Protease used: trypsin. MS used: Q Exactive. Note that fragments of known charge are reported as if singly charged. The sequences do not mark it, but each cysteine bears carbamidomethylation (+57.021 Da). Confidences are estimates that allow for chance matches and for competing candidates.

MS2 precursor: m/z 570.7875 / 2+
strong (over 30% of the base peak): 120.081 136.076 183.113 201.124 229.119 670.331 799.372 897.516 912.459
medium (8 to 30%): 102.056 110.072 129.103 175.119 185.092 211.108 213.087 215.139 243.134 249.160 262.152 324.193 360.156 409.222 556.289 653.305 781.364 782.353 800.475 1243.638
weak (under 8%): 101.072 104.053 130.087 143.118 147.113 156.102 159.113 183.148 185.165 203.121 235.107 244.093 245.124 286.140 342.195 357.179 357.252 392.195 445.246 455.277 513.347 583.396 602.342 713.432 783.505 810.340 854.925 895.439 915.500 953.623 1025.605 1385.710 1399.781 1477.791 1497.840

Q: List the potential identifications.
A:
1) EVLENFFSR (confidence 99%)

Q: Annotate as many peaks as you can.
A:
102.06: a1
120.08: immonium F
175.12: y1
201.12: a2
211.11: b2-18
215.14: int(LE-28)
229.12: b2
235.11: int(FS)
243.13: int(LE)
244.09: int(EN)
245.12: y2-17
262.15: y2
324.19: b3-18
357.18: int(LEN)
392.20: y3-17
409.22: y3
556.29: y4
653.31: y5-17
670.33: y5
781.36: y6-18
782.35: y6-17
799.37: y6
895.44: y7-17
912.46: y7

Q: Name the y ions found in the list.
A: y1, y2, y3, y4, y5, y6 and y7.